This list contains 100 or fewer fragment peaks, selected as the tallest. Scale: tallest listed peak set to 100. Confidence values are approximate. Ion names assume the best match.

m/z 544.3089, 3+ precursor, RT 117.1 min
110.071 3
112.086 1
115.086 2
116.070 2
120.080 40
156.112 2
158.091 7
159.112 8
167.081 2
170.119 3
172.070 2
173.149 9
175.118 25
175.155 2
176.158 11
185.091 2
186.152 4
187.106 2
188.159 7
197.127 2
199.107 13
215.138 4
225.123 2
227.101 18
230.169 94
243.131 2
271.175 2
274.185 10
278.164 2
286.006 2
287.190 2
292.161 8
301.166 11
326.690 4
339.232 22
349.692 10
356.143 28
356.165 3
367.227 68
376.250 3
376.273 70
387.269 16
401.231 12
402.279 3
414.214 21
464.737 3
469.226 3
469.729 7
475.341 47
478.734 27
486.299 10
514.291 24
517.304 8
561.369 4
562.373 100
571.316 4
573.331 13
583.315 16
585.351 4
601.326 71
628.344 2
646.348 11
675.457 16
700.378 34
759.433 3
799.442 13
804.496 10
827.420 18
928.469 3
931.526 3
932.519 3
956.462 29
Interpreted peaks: 376.27 y(1) +K[+229.1629], 475.34 y(2) +V, 562.37 y(3) +S, 675.46 y(4) +I, 804.50 y(5) +E, 367.23 b(1) +[+229.1629]-H, 514.29 b(2) +F, 601.33 b(3) +S, 301.17 b(3)++, 349.69 b(4)++ +P, 827.42 b(5) +E, 414.21 b(5)++, 956.46 b(6) +E, 478.73 b(6)++, 583.32 b(3)-H2O, 292.16 b(3)-H2O++, 469.73 b(6)-H2O++, 339.23 a(1), 486.30 a(2), 573.33 a(3), 928.47 a(6), 159.11 int SV-CO, 167.08 int SP-H2O, 185.09 int SP, 187.11 int SV, 199.11 int PE-CO, 215.14 int EI-CO, 225.12 int EI-H2O, 227.10 int PE, 243.13 int EI, 356.14 int PEE, 469.23 int PEEI, 110.07 H immonium, 120.08 F immonium, 230.17 tag ion
Best hit: [+229.1629]-HFSPEEISVK[+229.1629], probability 0.99
Cleavages seen: 9 of 9 | Stretches of unproven order: none

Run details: The study's record names Mus musculus and Rattus norvegicus. Digest: trypsin. Instrument: Q Exactive HF.